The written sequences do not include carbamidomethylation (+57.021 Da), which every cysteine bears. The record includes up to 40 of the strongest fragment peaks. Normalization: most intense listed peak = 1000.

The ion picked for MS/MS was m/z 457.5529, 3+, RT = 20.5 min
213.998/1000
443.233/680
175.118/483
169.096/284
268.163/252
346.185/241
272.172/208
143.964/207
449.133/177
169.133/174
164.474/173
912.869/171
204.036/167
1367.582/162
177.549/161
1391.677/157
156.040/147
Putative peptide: GHTVFAEGEPGNR
P(correct): 90%
Modifications: none
Error: -0.4 ppm
Matched intensity: 29%
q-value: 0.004
Protein match: CRP-like cAMP-activated global transcriptional regulator (crp, A0A5R1Z7H5)
Organism: Mycobacterium tuberculosis
Fragment annotation:
* 175.12 = y1+
* 346.19 = y3+
* 443.23 = y4+

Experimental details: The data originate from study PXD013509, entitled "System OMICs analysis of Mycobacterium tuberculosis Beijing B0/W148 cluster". Species sampled: Mycobacterium tuberculosis. Cells grown statically in Middlebrook 7H9 with OADC, bead-beating lysis, SDS/DTT, 1D SDS-PAGE, in-gel trypsin digestion (fractionated or total load), C18 cleanup; nano-LC C18 with Q Exactive HF, data-dependent top-25 HCD. Recorded for this sample: material: cells; medium: Middlebrook 7H9 with OADC; extract: whole-cell lysate, in-gel trypsin digest. Digestion enzyme: trypsin.